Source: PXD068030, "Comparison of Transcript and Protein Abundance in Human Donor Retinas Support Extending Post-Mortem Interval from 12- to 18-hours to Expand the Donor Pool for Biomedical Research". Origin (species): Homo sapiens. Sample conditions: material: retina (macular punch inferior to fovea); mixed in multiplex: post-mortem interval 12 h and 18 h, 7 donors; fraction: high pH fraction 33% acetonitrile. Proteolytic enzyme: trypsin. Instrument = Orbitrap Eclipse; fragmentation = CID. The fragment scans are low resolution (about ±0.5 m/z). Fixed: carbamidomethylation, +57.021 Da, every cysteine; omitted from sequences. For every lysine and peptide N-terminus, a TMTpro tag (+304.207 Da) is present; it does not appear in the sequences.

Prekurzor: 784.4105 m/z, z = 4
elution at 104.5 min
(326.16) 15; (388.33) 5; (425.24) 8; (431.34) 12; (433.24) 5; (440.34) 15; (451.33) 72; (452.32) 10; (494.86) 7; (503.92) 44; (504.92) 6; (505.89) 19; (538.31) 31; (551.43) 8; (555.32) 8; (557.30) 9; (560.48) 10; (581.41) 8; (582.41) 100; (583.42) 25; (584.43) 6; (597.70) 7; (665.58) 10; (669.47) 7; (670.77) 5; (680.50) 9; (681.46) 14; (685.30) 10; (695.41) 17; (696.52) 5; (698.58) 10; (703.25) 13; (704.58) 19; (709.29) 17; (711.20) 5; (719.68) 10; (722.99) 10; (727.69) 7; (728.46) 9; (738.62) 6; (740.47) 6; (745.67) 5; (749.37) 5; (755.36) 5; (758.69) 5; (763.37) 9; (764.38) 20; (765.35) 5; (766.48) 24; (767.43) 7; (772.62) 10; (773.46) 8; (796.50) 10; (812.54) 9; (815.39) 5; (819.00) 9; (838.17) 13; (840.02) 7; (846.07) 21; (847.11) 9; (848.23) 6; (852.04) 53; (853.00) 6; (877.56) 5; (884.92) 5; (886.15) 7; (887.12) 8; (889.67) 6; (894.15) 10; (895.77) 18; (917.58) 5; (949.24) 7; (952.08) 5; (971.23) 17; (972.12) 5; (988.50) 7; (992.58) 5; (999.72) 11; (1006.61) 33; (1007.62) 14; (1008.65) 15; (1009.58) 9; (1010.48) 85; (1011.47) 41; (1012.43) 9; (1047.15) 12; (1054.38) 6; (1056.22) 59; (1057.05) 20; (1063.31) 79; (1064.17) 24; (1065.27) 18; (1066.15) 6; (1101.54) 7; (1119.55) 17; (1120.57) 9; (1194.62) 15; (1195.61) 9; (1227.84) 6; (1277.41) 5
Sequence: QFDSPMPSPFQGGSFTLPLDVMK (firm, 99%)
Mass error: +0.5 ppm; Matched intensity: 51%; Bond coverage: 11 of 22; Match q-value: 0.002
Matched peaks: 433.24 is b1 | 451.33 is y1 | 452.32 is y1 13C | 503.92 is y6^2 | 560.48 is y7^2 | 582.41 is y2 | 583.42 is y2 13C | 681.46 is y3 | 695.41 is b3 | 696.52 is b3 13C | 764.38 is b4-H2O | 796.50 is y4 | 812.54 is b12^2 | 840.02 is y13-H2O^2 | 971.23 is y15^2 | 988.50 is y6-H2O | 992.58 is b6-H2O | 999.72 is b16-H2O^2 | 1006.61 is y6 | 1007.62 is y6 13C | 1008.65 is b16^2 | 1010.48 is b6 | 1011.47 is b6 13C | 1056.22 is b17-H2O^2 | 1063.31 is y17^2 | 1119.55 is y7 or y18-H2O^2 | 1194.62 is b8 | 1195.61 is b8 13C